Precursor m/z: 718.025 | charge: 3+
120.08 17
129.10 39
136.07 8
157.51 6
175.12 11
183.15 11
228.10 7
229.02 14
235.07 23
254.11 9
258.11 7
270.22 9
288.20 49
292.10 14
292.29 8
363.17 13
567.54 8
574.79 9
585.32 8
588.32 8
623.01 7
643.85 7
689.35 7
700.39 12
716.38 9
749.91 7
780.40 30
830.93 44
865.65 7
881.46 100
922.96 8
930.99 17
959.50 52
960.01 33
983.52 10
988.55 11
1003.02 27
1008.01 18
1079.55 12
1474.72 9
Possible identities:
1. M(+15.99)SGVTTC(+57.02)LRFPGQLNADLR (prob. 99%)
Formula: C90H150N28O29S2 | Calculated monoisotopic mass: 2151.0565 Da | Matched intensity: 60% | Bonds covered: 12 of 18 | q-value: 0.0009 | Measured neutral mass: 2151.053 Da | Order not shown by the fragments: R9-F10, P11-L14, N15-D17
Peak assignments: 175.12 (y1) | 288.20 (y2) | 588.32 (y5) | 983.52 (y9) | 643.85 (y11^2+) | 700.39 (y12^2+) | 780.40 (y13^2+) | 830.93 (y14^2+) | 881.46 (y15^2+) | 930.99 (y16^2+) | 959.50 (y17^2+) | 1003.02 (y18^2+) | 235.07 (b2) | 292.10 (b3) | 120.08 (immonium F)

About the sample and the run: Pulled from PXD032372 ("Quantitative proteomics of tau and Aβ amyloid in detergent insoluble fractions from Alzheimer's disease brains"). Organism(s): Homo sapiens. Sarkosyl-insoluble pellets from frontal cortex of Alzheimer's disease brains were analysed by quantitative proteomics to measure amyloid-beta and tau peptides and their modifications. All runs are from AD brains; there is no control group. Digested with Lys-N. Instrument: Orbitrap Eclipse; fragmentation: HCD.